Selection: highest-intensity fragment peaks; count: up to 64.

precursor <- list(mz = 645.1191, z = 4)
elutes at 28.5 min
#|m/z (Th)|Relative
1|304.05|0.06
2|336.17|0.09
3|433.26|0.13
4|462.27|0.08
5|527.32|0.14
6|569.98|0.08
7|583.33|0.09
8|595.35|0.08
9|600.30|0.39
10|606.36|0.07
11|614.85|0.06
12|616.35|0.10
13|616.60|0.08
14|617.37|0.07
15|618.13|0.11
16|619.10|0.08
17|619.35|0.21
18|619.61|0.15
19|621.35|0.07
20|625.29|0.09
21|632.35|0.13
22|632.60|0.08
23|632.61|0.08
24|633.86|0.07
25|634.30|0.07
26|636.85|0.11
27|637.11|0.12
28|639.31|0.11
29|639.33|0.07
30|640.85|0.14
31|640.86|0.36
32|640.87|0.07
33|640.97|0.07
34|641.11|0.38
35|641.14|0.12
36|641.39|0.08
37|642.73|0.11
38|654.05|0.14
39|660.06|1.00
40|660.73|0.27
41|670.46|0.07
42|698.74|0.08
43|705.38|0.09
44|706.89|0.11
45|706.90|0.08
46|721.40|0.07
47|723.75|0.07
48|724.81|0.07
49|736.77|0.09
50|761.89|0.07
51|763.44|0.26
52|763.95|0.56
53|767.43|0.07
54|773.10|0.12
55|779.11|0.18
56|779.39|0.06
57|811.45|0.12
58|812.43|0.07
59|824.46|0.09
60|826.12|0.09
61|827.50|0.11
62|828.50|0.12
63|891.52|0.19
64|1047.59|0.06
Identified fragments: 462.27 is y7++, 706.89 is y11++, 763.44 is y12++, 827.50 is y13++, 891.52 is y14++, 660.06 is y16+++, 779.11 is y19+++, 600.30 is b5, 583.33 is b10++, 779.39 is b7-NH3, 640.86 is precursor-NH3++++, 641.11 is precursor-NH3++++ isotope
Putative peptide: NKELDPVQKLFVDKIREYKSK
Estimated probability: 90%
Modifications: none; Formula: C117H193N31O34; Calculated monoisotopic mass: 2576.4326 Da; Precursor error: +5.7 ppm; Intensity explained: 37%; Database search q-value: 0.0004; Observed mass: 2576.447 Da

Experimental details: Organism: Mus musculus. Digestion enzyme: none used. What were the spectra measured on? timsTOF HT.